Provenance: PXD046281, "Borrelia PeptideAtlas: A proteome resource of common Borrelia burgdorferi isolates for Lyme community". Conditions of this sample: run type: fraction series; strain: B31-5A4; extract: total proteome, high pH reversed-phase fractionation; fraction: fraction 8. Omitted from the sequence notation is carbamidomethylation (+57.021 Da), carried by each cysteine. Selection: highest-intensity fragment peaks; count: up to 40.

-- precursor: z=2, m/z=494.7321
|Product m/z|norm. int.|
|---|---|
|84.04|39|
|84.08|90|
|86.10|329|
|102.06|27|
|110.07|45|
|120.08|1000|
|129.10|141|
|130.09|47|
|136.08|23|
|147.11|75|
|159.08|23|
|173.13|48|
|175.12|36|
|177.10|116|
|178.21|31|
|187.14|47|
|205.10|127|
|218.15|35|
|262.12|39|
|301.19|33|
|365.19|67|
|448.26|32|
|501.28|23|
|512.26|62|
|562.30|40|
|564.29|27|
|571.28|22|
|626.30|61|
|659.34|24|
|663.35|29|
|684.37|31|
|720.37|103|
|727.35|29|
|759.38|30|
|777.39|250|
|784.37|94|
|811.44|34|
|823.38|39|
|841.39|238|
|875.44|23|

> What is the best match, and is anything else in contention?
FGGTNFM(ox)AK
Confidence: 99%

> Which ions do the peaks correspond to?
120.08 (imm F), 777.39 (y8-CH4SO), 841.39 (y8), 129.10 (y1-H2O), 205.10 (b2), 177.10 (a2), 720.37 (y7-CH4SO), 784.37 (y7), 84.08 (imm K-NH3), 147.11 (y1), 365.19 (y3), 512.26 (y4), 626.30 (y5), 130.09 (y1-NH3), 562.30 (y5-CH4SO), 262.12 (b3), 823.38 (y8-H2O), 218.15 (y2), 301.19 (y3-CH4SO), 448.26 (y4-CH4SO), 727.35 (y6), 663.35 (y6-CH4SO), 159.08 (GT internal)